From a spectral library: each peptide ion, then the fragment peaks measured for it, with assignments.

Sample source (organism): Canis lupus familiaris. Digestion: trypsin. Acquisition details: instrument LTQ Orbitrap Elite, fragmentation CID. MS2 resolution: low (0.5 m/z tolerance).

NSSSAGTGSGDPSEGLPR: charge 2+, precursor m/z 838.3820
358.10	128	b4-18
615.29	111	y13^2
694.74	217	?
710.33	114	?
713.19	99	?
731.39	133	b9-18
738.01	237	y16^2
755.36	999	y7
756.49	281	y7 isotope
774.81	134	?
780.17	122	?
781.05	142	?
786.16	147	?
795.50	138	?
796.66	174	?
798.21	174	?
807.92	186	?
812.28	138	?
816.18	193	?
818.71	133	?
819.55	201	?
820.58	751	?
825.98	192	?
829.33	248	p-18^2
903.49	170	?
921.35	382	b11
922.36	142	b11 isotope
927.55	394	y9
928.53	109	y9 isotope
1014.49	257	y10
1015.52	153	y10 isotope
1071.56	380	y11
1072.60	135	y11 isotope
1082.83	99	?
1172.55	101	y12
1173.59	109	?
1229.56	263	y13
1300.68	118	y14
1386.71	155	?
1404.62	153	b16
How sure: near certain

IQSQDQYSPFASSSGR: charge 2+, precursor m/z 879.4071
493.24	283	y5
564.32	171	y6
733.54	79	?
750.29	104	?
759.13	345	y14^2
804.47	95	?
808.40	999	y8
809.41	317	y8 isotope
814.39	83	?
822.61	124	?
845.63	81	?
846.53	111	b7-17
850.05	110	?
851.88	84	?
852.81	119	?
855.79	643	?
856.81	103	?
859.65	121	?
861.20	195	?
862.05	313	?
863.38	188	b7
864.40	171	?
870.31	168	p-18^2
895.43	771	y9
896.44	354	y9 isotope
932.46	139	b8-18
933.40	104	?
950.53	141	b8
965.83	263	?
1001.31	143	?
1058.53	333	y10
1059.57	120	y10 isotope
1116.92	90	?
1186.52	174	y11
1187.60	131	y11 isotope
1265.67	134	b11
1301.70	176	y12
1302.68	79	y12 isotope
1516.71	373	y14
1517.80	131	y14 isotope
How sure: near certain

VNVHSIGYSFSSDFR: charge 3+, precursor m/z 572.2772
305.18	205	y2-17
305.98	210	?
322.14	283	y2
380.20	189	?
405.40	303	?
456.57	216	?
462.92	273	?
470.25	329	?
479.43	524	b9^2
499.91	174	?
508.82	433	?
524.30	348	y4
532.39	200	?
535.98	290	?
537.35	363	b5
538.39	480	?
543.77	216	b10-18^2
544.63	183	?
552.77	175	b10^2
554.12	971	?
555.11	975	?
559.28	265	?
560.38	613	?
561.37	256	?
563.06	616	?
563.80	172	?
565.90	184	?
611.30	999	y5
663.44	310	?
672.19	192	?
688.99	190	?
692.09	344	?
750.59	180	?
752.03	190	?
758.19	442	y6
759.21	200	y6 isotope
808.76	361	y14^2
845.49	274	y7
871.59	176	?
940.44	250	?
How sure: near certain